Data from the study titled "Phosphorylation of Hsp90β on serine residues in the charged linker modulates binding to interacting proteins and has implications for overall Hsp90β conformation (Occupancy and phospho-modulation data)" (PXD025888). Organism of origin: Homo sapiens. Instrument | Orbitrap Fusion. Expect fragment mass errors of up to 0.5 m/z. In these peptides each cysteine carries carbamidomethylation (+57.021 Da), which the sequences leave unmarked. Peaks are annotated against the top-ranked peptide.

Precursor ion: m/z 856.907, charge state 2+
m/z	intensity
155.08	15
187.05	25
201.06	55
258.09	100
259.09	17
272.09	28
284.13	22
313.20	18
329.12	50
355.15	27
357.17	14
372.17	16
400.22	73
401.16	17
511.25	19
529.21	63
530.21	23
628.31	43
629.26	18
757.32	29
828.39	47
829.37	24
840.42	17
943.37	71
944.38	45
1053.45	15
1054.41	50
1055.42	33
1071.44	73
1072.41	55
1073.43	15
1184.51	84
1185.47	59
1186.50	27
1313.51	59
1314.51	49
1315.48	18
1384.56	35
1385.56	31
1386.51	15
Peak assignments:
| m/z | ion |
|---|---|
| 258.09 | b3 |
| 1184.51 | y11 |
| 400.22 | y4 |
| 1071.44 | y10 |
| 943.37 | y9 |
| 529.21 | y5 or b6 |
| 1313.51 | y12 or b13 |
| 1185.47 | y11 iso1 |
| 1072.41 | y10 iso1 |
| 329.12 | b4 |
| 1054.41 | y10-NH3 |
| 828.39 | y8 |
| 944.38 | y9 iso1 |
| 628.31 | y6 |
| 1384.56 | y13 |
| 1055.42 | y10-NH3 iso1 |
| 1385.56 | y13 iso1 |
| 757.32 | y7 |
| 829.37 | y8 iso1 |
| 511.25 | y5-H2O or b6-H2O |
| 629.26 | y6 iso1 |
| 313.20 | y3 |
| 401.16 | y4 iso1 |
| 372.17 | a5 |
| 1053.45 | y10-H2O |
| 155.08 | y1 |
Likeliest peptide: AGEAAELQDAEVESSAK(+8)
P(correct): 99%
PTMs: a heavy SILAC label on K17 | Molecular formula: C63[13C]6H113N17[15N]2O31 | Monoisotopic mass: 1711.7992 Da | Bonds covered: 11 of 16 | Source protein: Opioid growth factor receptor (OGFR, Q9NZT2) | Measured neutral mass: 1711.799 Da